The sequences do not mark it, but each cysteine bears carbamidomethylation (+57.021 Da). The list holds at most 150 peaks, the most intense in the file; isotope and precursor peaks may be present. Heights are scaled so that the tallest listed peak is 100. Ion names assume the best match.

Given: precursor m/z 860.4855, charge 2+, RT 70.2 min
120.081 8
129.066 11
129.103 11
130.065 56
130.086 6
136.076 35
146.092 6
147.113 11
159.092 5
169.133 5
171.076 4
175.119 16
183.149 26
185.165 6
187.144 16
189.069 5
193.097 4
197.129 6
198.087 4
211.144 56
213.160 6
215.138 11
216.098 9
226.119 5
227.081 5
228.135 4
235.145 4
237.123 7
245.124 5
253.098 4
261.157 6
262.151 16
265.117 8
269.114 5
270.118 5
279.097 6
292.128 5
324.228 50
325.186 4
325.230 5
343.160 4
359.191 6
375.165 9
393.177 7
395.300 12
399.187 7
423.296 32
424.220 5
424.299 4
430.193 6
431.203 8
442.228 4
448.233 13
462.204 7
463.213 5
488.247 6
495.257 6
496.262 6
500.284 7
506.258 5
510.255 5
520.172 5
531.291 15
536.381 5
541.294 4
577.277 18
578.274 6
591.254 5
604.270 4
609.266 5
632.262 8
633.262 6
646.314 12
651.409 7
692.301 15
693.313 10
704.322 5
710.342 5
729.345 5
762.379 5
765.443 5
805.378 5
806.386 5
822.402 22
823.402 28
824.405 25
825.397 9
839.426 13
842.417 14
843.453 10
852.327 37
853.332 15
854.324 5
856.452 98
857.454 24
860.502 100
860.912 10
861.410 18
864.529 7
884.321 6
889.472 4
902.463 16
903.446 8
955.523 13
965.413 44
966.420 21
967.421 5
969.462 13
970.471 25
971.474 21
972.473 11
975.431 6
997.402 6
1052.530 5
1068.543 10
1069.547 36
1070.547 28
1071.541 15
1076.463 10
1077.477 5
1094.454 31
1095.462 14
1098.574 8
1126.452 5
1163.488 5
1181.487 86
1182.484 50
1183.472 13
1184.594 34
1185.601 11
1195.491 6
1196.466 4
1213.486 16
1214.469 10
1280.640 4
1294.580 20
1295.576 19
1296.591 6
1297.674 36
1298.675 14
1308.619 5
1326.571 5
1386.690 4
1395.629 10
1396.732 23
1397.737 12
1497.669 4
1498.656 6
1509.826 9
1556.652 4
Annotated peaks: 147.113 = y1 | 531.291 = y5 | 646.314 = y6 | 856.452 = y8 | 955.523 = y9 | 1184.594 = y11 | 1297.674 = y12 | 1396.732 = y13 | 1509.826 = y14 | 211.144 = b2 | 324.228 = b3 | 423.296 = b4 | 536.381 = b5 | 651.409 = b6 | 765.443 = b7 | 129.103 = y1-H2O | 130.086 = y1-NH3 | 839.426 = y8-NH3 | 1052.530 = y10-NH3 | 1280.640 = y12-NH3 | 183.149 = a2 | 395.300 = a4 | 343.160 = internal-IDN | 442.228 = internal-VIDN | 325.230 = b3 isotope | 424.299 = b4 isotope | 857.454 = y8 isotope | 1185.601 = y11 isotope | 1298.675 = y12 isotope | 1397.737 = y13 isotope
Peptide call: PLIVIDNVPIDNNGVK (confidence 99%)
Formula: C77H130N20O24
Calculated monoisotopic mass: 1718.9567 Da
Error: -0.1 ppm
Explained intensity: 28%
Bonds covered: 10 of 15
Organism: Segatella baroniae

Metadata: organism=Segatella baroniae B14. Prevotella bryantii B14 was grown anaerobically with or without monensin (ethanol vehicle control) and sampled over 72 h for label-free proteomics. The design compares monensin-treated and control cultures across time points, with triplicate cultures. Sample details: strain: B14; material: cells; medium: M2-B. Protease for the digest: trypsin. Acquired on Q Exactive HF with HCD.